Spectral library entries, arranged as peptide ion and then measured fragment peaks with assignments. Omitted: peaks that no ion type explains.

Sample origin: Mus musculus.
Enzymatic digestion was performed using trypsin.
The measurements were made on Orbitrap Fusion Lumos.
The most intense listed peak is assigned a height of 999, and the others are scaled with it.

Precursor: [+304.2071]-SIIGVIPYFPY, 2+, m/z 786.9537
120.080[246] = imm F
136.075[168] = imm Y
261.123[359] = y2-H2O+
279.133[744] = y2+
305.214[95] = tag ion
392.246[234] = b1+
408.191[58] = y3-H2O+
426.201[92] = y3+
477.335[65] = a2+
487.319[44] = b2-H2O+
505.329[310] = b2+
618.413[266] = b3+
675.434[834] = b4+
746.508[241] = a5+
774.502[999] = b5+
859.591[47] = a6+
887.586[500] = b6+
Conf.: 99%

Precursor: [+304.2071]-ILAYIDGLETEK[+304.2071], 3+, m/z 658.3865
136.075[472] = imm Y
229.118[80] = internal ID
286.139[92] = internal IDG
305.214[266] = tag ion
390.303[98] = a1+
392.181[65] = internal YID
418.297[364] = b1+
451.319[834] = y1+
531.381[378] = b2+
562.351[70] = y2-H2O+
580.361[332] = y2+
602.418[919] = b3+
681.408[363] = y3+
737.485[141] = a4+
765.481[999] = b4+
792.440[101] = y4-H2O+
810.450[184] = y4+
878.564[121] = b5+
993.590[147] = b6+
1050.612[379] = b7+
Conf.: 99%